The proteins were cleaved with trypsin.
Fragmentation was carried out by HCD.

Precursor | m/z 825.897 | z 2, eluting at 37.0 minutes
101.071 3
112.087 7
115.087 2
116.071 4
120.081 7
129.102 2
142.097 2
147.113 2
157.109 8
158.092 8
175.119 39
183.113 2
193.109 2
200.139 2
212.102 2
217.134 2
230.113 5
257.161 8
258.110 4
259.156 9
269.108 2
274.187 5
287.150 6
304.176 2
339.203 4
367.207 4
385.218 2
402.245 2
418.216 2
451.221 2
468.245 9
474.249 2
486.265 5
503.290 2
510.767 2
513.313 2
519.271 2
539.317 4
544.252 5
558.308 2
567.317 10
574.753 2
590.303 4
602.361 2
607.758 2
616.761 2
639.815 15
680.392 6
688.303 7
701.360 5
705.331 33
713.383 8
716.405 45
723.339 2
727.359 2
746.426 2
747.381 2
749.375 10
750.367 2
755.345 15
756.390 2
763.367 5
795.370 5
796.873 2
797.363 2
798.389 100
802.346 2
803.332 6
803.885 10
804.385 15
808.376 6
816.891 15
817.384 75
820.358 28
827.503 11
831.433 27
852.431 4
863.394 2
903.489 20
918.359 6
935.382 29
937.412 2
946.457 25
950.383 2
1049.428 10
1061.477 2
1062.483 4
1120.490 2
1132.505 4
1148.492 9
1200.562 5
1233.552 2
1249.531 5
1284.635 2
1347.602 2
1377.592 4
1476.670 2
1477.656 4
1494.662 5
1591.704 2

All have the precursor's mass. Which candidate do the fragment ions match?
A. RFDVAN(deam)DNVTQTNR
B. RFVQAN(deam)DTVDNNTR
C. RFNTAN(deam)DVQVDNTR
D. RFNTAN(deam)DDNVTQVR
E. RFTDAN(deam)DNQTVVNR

RFNTAN(deam)DDNVTQVR, candidate D.

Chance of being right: 0.99
Fragment annotation: 101.07 imm Q | 112.09 imm R-NH3 | 120.08 imm F | 157.11 y1-H2O | 158.09 y1-NH3 | 175.12 y1 | 212.10 int TQ-H2O | 230.11 int TQ | 257.16 y2-NH3 | 274.19 y2 | 287.15 b2-NH3 | 304.18 b2 | 385.22 y3-NH3 | 402.25 y3 | 418.22 b3 | 486.27 y4-NH3 | 503.29 y4 | 519.27 b4 | 574.75 b10 2+ | 590.30 b5 | 602.36 y5 | 616.76 b11-NH3 2+ | 688.30 b6-NH3 | 705.33 b6 | 716.41 y6 | 802.35 b7-H2O | 803.33 b7-NH3 | 816.89 precursor-H2O 2+ | 817.38 precursor-NH3 2+ | 820.36 b7 | 831.43 y7 | 918.36 b8-NH3 | 935.38 b8 | 946.46 y8 | 1049.43 b9 | 1061.48 y9 | 1132.51 y10 | 1148.49 b10 | 1233.55 y11 | 1249.53 b11 | 1347.60 y12 | 1377.59 b12 | 1476.67 b13 | 1477.66 y13-NH3 | 1494.66 y13